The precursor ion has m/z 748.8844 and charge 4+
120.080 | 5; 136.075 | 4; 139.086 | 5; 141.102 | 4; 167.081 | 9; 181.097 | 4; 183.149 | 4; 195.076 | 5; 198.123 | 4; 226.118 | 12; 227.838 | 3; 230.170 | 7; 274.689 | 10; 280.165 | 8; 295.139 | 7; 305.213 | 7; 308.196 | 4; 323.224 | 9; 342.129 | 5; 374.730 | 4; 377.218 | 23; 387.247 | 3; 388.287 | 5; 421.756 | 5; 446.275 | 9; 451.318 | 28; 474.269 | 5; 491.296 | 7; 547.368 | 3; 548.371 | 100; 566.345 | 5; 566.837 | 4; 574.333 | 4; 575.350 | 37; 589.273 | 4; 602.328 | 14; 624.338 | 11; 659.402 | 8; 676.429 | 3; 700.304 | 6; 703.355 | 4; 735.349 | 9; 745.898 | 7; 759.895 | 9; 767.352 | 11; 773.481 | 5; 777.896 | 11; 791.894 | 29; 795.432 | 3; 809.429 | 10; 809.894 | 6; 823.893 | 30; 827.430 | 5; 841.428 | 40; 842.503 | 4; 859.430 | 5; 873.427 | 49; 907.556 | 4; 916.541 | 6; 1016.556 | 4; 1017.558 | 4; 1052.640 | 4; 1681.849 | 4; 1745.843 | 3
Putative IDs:
1. [+304.2071]-M[+15.9949]ESM[+15.9949]NRPYTSLVPPLS[+79.9663]PQPK[+304.2071] (fairly confident)
Mass error: -0.4 ppm
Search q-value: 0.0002
Protein's organism: Homo sapiens
Residues whose order the peaks leave open: M1-S10, P13-S16
Fragment assignments:
120.080 | 5 [unknown]; 136.075 | 4 [Imm-Y]; 139.086 | 5 [unknown]; 141.102 | 4 [unknown]; 167.081 | 9 [unknown]; 181.097 | 4 [unknown]; 183.149 | 4 [unknown]; 195.076 | 5 [unknown]; 198.123 | 4 [int(PQ-CO)]; 226.118 | 12 [int(PQ)]; 227.838 | 3 [unknown]; 230.170 | 7 [unknown]; 274.689 | 10 [y2^2+]; 280.165 | 8 [unknown]; 295.139 | 7 [unknown]; 305.213 | 7 [tag ion]; 308.196 | 4 [int(PPL)]; 323.224 | 9 [unknown]; 342.129 | 5 [unknown]; 374.730 | 4 [unknown]; 377.218 | 23 [unknown]; 387.247 | 3 [y4^2+]; 388.287 | 5 [unknown]; 421.756 | 5 [y5-H3PO4^2+]; 446.275 | 9 [unknown]; 451.318 | 28 [y1]; 474.269 | 5 [unknown]; 491.296 | 7 [unknown]; 547.368 | 3 [unknown]; 548.371 | 100 [y2]; 566.345 | 5 [unknown]; 566.837 | 4 [unknown]; 574.333 | 4 [unknown]; 575.350 | 37 [y8-H3PO4^2+]; 589.273 | 4 [unknown]; 602.328 | 14 [unknown]; 624.338 | 11 [y8^2+]; 659.402 | 8 [y3-NH3]; 676.429 | 3 [y3]; 700.304 | 6 [int(PPLS[+79.9663]PQ)]; 703.355 | 4 [unknown]; 735.349 | 9 [unknown]; 745.898 | 7 [unknown]; 759.895 | 9 [unknown]; 767.352 | 11 [b10^2+]; 773.481 | 5 [y4]; 777.896 | 11 [unknown]; 791.894 | 29 [unknown]; 795.432 | 3 [unknown]; 809.429 | 10 [unknown]; 809.894 | 6 [unknown]; 823.893 | 30 [b11^2+]; 827.430 | 5 [unknown]; 841.428 | 40 [unknown]; 842.503 | 4 [y5-H3PO4]; 859.430 | 5 [unknown]; 873.427 | 49 [b12^2+]; 907.556 | 4 [unknown]; 916.541 | 6 [unknown]; 1016.556 | 4 [unknown]; 1017.558 | 4 [unknown]; 1052.640 | 4 [y7-H3PO4]; 1681.849 | 4 [b12-CH4SO]; 1745.843 | 3 [b12]

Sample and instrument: The sample originates from Homo sapiens. Experimental condition: method: TMTpro 18-plex, Orbitrap HCD MS2. For digestion, trypsin was used. Fragmentation: HCD.